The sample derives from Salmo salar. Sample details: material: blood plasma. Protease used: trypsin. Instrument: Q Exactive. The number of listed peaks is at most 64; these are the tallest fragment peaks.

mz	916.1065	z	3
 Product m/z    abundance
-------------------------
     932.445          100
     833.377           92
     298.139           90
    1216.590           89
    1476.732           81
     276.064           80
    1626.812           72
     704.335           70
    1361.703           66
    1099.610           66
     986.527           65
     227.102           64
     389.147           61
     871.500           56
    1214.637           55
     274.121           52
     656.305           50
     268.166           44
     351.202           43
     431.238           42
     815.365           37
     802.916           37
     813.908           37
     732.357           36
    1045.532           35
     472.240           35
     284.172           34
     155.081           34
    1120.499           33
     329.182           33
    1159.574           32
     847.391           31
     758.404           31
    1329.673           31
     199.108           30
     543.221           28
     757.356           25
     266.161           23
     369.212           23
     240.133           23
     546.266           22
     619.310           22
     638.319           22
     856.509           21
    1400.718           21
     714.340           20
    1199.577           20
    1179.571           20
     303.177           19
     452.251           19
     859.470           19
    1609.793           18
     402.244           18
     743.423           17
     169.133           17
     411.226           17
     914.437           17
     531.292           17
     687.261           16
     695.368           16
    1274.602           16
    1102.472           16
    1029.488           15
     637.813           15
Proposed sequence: IC(+57.02)DPGLTSFEPEALGNLVEGTDFHK
ID confidence: 99%
Modified residues: carbamidomethylation on C2 | Elemental formula: C121H184N30O41S | Calculated monoisotopic mass: 2745.2956 Da | Error: +0.8 ppm | Share of listed intensity explained: 61% | Bonds covered: 17 of 24 | Precursor neutral mass: 2745.298 Da | Residues the ladder does not order: I1-C2, P4-G5, S8-E10, P11-E12, G20-T21, H24-K25
What each peak is: 155.08 = int(PG), 199.11 = int(EP-CO), 227.10 = int(EP), 266.16 = y2-H2O, 268.17 = int(PGL), 274.12 = b2, 276.06 = int(C(+57.02)D), 284.17 = y2, 298.14 = int(PEA), 369.21 = int(PGLT), 389.15 = b3, 411.23 = int(PEAL), 431.24 = y3, 543.22 = b5, 546.27 = y4, 656.31 = b6, 704.34 = y6, 757.36 = b7, 813.91 = y15^2+, 815.37 = y7-H2O, 833.38 = y7, 914.44 = y8-H2O, 932.45 = y8, 1045.53 = y9, 1102.47 = b10-H2O, 1120.50 = b10, 1159.57 = y10, 1179.57 = y22^2+, 1199.58 = y11-NH3, 1216.59 = y11, 1329.67 = y12, 1400.72 = y13, 1609.79 = y15-NH3, 1626.81 = y15
Looks chimeric with: DLKDFDLDINLEVAGR (2+), giving 303.18 = y3, 402.24 = y4, 472.24 = b4, 619.31 = b5, 871.50 = y8, 986.53 = y9, 1099.61 = y10, 1214.64 = y11, 1361.70 = y12, 1476.73 = y13